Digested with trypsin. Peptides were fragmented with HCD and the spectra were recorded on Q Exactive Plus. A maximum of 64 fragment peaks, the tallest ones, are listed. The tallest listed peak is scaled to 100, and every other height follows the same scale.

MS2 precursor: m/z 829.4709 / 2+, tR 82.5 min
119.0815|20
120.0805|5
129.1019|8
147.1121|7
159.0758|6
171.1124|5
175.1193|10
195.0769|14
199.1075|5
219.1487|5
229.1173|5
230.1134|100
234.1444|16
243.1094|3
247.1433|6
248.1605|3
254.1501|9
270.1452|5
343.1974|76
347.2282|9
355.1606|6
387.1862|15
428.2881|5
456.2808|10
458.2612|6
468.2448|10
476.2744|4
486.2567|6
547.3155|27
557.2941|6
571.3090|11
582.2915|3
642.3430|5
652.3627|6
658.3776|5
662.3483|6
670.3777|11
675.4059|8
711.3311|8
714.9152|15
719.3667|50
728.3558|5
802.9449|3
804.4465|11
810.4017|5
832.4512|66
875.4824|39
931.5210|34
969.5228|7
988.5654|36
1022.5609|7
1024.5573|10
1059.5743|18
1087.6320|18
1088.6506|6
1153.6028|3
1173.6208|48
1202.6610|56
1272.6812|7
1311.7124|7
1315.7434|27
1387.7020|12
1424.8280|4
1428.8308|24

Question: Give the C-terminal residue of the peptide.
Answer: K (lysine).

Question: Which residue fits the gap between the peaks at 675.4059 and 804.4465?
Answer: Observed 129.0406, residue mass 129.0426, matched to glutamate (E).

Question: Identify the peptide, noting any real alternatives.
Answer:
#1 TQLIDVIAEKAELSK [secure, 99%]

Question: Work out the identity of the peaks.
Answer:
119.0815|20 none
120.0805|5 none
129.1019|8 y1-H2O
147.1121|7 y1
159.0758|6 none
171.1124|5 none
175.1193|10 none
195.0769|14 none
199.1075|5 none
219.1487|5 none
229.1173|5 internal ID
230.1134|100 b2
234.1444|16 y2
243.1094|3 none
247.1433|6 none
248.1605|3 none
254.1501|9 none
270.1452|5 none
343.1974|76 b3
347.2282|9 y3
355.1606|6 none
387.1862|15 none
428.2881|5 a4
456.2808|10 b4
458.2612|6 y4-H2O
468.2448|10 none
476.2744|4 y4
486.2567|6 none
547.3155|27 none
557.2941|6 none
571.3090|11 b5
582.2915|3 none
642.3430|5 none
652.3627|6 b6-H2O
658.3776|5 y12++
662.3483|6 none
670.3777|11 b6
675.4059|8 y6
711.3311|8 none
714.9152|15 y13++
719.3667|50 none
728.3558|5 none
802.9449|3 none
804.4465|11 y7
810.4017|5 none
832.4512|66 none
875.4824|39 y8
931.5210|34 none
969.5228|7 none
988.5654|36 y9
1022.5609|7 none
1024.5573|10 none
1059.5743|18 none
1087.6320|18 y10
1088.6506|6 none
1153.6028|3 none
1173.6208|48 none
1202.6610|56 y11
1272.6812|7 none
1311.7124|7 b12
1315.7434|27 y12
1387.7020|12 none
1424.8280|4 none
1428.8308|24 y13
Likely co-fragmented peptide: GTLDVNQVIGDTTAVR, 2+, precursor 829.94. Ions: b2 159.0758 | y1 175.1193 | b4 387.1862 | b5 486.2567 | y5 547.3155 | y6 662.3483 | y7 719.3667 | b7 728.3558 | y8 832.4512 | y9 931.5210 | y10 1059.5743 | y11 1173.6208 | y12 1272.6812